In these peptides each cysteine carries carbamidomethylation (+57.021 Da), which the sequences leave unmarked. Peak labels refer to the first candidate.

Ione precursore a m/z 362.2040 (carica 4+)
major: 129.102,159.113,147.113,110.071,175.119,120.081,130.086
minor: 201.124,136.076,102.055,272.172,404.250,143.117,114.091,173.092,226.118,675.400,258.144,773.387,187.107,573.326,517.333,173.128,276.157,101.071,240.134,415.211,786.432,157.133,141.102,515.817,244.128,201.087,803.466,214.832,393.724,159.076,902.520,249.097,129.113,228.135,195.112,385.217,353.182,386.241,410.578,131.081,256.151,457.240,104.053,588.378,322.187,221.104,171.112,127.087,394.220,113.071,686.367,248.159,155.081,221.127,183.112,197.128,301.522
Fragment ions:
147.113  y1 +K
276.157  y2 +E
404.250  y3 +K
517.333  y4 +I
588.378  y5 +A
675.400  y6 +S
803.466  y7 +Q
902.520  y8 +V
515.817  y9^2+ +K
573.326  y10^2+ +D
187.107  b2 +SV
129.102  y1-H2O
130.086  y1-NH3
258.144  y2-H2O
386.241  y3-H2O
786.432  y7-NH3
393.724  y7-NH3^2+
159.113  a2
457.240  int(VNDK)
101.071  imm. Q
102.055  imm. E
Putative IDs:
* SVNDKVQSAIKEK (99%)
Modified residues: none
Chemical formula: C61H108N18O22
Calculated monoisotopic mass: 1444.7886 Da
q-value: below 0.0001
From protein: Uncharacterized protein (DPMN_088340, A0A9D4QX75)
Residues: 621-633
Measured neutral mass: 1444.787 Da

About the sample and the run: Material from Dreissena rostriformis bugensis was analysed. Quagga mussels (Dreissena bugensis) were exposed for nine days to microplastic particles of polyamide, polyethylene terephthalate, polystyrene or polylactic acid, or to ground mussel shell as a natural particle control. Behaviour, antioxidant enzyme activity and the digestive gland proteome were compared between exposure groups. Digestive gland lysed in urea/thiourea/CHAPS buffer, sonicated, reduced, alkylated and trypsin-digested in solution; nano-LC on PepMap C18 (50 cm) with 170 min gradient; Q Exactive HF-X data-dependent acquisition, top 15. Recorded for this sample: material: digestive gland. Digested with trypsin. Instrument used: Q Exactive HF-X.